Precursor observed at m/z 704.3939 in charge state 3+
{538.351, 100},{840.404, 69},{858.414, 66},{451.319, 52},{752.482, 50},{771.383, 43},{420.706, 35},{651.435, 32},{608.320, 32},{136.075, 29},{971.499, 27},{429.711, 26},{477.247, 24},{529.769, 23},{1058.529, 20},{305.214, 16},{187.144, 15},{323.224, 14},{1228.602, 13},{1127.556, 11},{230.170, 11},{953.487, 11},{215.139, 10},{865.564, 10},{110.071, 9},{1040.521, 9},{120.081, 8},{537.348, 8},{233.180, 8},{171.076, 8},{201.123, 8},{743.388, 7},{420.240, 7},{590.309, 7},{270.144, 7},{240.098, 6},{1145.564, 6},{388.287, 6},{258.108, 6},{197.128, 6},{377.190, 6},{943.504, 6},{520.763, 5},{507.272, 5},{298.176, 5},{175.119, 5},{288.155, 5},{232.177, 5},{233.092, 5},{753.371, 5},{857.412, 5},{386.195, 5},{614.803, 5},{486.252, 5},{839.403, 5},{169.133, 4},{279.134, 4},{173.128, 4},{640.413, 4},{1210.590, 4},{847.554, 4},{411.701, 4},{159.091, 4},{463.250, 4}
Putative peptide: (tmtpro)-DSTYSLSSTLTLSK(tmtpro) (0.99)
Formula: C80[13C]14H157N17[15N]4O32; Intensity explained: 72%; Bond coverage: 13 of 13; Observed mass: 2110.160 Da; Order taken from the database: none
Peaks accounted for:
y2	538.351
b5-18	840.404
b5	858.414
y1	451.319
y4	752.482
b4	771.383
y3	651.435
b3	608.320
imm(Y)	136.075
b6	971.499
b7	1058.529
intact tag	305.214
int. TL-28	187.144
b9-18	1228.602
b8-18	1127.556
b6-18	953.487
int. TL	215.139
y5	865.564
b7-18	1040.521
int. SL	201.123
a4	743.388
b1	420.240
b3-18	590.309
int. SLS-18	270.144
b8	1145.564
int. TL-18	197.128
a6	943.504
b2	507.272
int. SLS	288.155
b4-18	753.371
int. SL-28	173.128
y5-18	847.554

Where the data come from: This sample is of Homo sapiens origin. Enzymatic digestion was performed using trypsin. MS2 spectra: HCD, acquired on Orbitrap Exploris 480.